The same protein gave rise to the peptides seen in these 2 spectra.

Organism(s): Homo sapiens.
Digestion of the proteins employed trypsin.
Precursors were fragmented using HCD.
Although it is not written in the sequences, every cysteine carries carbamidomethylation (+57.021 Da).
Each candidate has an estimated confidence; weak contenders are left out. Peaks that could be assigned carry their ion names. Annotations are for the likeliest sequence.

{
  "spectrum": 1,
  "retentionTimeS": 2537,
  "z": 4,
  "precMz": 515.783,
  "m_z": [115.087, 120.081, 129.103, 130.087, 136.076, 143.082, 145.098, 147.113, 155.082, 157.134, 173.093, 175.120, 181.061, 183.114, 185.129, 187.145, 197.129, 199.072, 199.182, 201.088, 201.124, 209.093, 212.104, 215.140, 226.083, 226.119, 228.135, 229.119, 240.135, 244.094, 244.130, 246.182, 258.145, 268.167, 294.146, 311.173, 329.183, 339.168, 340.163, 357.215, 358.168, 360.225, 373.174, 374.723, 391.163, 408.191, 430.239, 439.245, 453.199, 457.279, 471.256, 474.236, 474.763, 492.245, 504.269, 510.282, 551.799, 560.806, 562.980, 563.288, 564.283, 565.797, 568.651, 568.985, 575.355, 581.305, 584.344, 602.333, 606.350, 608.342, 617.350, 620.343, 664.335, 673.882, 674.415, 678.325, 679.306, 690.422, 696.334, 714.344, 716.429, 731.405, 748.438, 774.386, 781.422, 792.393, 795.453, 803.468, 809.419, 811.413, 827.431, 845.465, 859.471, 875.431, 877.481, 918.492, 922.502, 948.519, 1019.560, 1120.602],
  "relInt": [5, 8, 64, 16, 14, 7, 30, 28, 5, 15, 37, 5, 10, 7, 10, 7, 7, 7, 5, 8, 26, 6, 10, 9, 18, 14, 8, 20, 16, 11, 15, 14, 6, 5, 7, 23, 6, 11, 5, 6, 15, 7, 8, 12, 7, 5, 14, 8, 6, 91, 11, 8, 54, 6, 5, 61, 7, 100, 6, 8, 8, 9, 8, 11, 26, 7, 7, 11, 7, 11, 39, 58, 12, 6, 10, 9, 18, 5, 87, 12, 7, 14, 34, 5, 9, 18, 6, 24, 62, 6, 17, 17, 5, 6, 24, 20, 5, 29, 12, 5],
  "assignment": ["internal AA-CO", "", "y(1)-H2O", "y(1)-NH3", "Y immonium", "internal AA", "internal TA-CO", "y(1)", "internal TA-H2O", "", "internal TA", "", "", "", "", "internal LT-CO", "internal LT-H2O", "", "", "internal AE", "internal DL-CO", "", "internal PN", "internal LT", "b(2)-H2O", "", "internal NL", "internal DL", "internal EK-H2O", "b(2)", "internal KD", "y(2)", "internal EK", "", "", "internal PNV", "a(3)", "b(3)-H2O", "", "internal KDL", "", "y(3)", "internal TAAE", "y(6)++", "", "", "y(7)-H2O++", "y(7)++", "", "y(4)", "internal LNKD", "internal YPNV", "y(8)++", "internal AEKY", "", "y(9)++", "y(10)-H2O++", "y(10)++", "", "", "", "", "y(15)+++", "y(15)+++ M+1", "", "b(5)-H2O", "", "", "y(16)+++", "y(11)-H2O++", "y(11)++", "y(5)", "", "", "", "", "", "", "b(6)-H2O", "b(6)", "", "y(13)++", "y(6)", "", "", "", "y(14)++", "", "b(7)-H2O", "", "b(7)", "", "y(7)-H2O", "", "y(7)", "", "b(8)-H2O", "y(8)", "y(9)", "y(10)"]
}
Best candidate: ENLNKDLLTAAEKYPNVK (prob. 0.99)

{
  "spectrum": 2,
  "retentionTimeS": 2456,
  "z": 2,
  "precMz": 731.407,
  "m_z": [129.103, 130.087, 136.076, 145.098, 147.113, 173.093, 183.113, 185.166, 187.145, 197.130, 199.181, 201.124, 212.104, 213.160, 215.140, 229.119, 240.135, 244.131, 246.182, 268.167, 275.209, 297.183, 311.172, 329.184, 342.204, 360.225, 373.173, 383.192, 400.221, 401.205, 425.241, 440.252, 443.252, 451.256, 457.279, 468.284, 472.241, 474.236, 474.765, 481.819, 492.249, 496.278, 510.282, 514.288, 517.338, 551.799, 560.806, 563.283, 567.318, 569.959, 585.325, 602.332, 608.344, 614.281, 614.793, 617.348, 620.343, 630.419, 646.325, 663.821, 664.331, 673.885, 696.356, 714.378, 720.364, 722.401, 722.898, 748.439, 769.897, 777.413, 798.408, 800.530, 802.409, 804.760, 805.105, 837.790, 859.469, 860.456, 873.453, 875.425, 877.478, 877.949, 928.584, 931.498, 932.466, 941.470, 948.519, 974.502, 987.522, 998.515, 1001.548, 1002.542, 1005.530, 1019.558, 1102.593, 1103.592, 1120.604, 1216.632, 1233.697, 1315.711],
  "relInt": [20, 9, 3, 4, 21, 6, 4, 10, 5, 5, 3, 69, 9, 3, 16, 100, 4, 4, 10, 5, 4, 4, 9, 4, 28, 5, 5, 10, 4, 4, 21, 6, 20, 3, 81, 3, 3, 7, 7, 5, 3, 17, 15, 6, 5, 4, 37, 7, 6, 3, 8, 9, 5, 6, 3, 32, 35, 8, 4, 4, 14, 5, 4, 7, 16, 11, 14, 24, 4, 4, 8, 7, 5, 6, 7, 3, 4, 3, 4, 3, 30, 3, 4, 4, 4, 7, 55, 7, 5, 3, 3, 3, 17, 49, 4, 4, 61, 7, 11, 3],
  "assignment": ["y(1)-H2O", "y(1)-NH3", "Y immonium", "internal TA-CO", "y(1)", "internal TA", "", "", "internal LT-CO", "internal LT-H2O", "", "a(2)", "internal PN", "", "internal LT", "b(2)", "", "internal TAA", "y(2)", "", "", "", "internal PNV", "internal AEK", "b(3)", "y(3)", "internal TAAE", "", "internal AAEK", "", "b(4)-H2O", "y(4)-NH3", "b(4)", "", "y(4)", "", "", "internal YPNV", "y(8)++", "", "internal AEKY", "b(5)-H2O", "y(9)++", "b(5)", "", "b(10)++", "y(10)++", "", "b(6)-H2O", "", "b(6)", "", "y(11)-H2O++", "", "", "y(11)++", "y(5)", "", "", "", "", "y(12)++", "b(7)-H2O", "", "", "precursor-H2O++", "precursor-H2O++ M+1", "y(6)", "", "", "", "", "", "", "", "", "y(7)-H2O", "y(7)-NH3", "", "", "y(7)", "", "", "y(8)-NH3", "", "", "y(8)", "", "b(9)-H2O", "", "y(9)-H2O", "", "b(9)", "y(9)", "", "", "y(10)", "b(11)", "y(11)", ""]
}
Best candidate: DLLTAAEKYPNVK (prob. 0.99)

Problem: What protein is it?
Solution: Kynurenine 3-monooxygenase (KMO, O15229).

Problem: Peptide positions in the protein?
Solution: ENLNKDLLTAAEKYPNVK (112-129), DLLTAAEKYPNVK (117-129).

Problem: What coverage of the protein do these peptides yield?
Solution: That is 18 of 486 residues, so 4%.